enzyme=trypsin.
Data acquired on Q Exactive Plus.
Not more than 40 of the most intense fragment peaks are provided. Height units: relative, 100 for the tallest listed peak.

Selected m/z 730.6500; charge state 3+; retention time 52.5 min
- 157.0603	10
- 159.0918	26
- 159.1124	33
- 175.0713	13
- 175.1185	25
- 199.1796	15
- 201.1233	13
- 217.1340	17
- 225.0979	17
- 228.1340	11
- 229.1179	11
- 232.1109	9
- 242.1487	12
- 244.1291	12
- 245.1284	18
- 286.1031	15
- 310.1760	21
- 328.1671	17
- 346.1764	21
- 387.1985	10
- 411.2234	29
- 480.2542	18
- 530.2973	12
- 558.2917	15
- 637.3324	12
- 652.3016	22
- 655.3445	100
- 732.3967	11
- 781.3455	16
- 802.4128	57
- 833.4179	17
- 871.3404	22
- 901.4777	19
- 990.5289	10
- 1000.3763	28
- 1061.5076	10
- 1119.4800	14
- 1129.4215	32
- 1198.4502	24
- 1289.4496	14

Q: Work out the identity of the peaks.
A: 310.1760 y2, 411.2234 y3, 558.2917 y4, 655.3445 y5, 802.4128 y6, 901.4777 y7, 1061.5076 y8, 175.0713 b2, 871.3404 b8, 1000.3763 b9, 1129.4215 b10, 1289.4496 b11, 637.3324 y5-H2O, 157.0603 b2-H2O, 286.1031 b3-H2O, 201.1233 int EV-CO, 217.1340 int FP-CO, 225.0979 int SH, 229.1179 int EV, 245.1284 int FP, 328.1671 int PFT-H2O, 346.1764 int PFT

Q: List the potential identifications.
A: SSEVSHEDEEC(+57.02)VFPFTYK, almost certain

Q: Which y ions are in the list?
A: y2, y3, y4, y5, y6, y7 and y8.